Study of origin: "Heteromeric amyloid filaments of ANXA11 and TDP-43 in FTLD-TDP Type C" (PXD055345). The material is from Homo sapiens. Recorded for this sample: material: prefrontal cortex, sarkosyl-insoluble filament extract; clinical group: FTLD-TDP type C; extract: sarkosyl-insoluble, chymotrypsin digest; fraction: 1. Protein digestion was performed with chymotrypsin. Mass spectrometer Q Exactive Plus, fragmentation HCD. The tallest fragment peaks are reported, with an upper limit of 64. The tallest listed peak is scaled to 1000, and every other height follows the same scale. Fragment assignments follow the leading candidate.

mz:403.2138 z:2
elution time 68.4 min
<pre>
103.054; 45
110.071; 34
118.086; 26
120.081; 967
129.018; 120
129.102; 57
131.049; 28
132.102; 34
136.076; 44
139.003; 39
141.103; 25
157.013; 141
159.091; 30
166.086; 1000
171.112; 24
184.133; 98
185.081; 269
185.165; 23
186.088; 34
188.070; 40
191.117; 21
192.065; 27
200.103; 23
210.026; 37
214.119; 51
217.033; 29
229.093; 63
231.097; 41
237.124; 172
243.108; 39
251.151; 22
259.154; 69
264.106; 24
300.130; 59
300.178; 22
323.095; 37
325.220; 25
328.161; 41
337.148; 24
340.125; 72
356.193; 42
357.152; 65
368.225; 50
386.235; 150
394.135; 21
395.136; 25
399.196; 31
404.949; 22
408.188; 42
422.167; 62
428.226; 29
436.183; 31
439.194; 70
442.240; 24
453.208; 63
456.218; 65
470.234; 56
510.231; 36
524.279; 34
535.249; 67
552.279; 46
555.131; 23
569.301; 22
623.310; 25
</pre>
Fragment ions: 166.086 = y1; 237.124 = y2; 214.119 = b2; 328.161 = b3; 399.196 = b4; 470.234 = b5; 569.301 = b6; 453.208 = b5-NH3; 552.279 = b6-NH3; 623.310 = b7-NH3; 442.240 = a5; 171.112 = AV internal; 186.088 = NA internal; 229.093 = NN internal; 300.130 = NNA internal; 356.193 = NAAV internal; 120.081 = immonium F
Hits:
1) VNNAAVAF | 0.80
2) VNNAGIAF | 0.10
Another sequence also explains some of the peaks.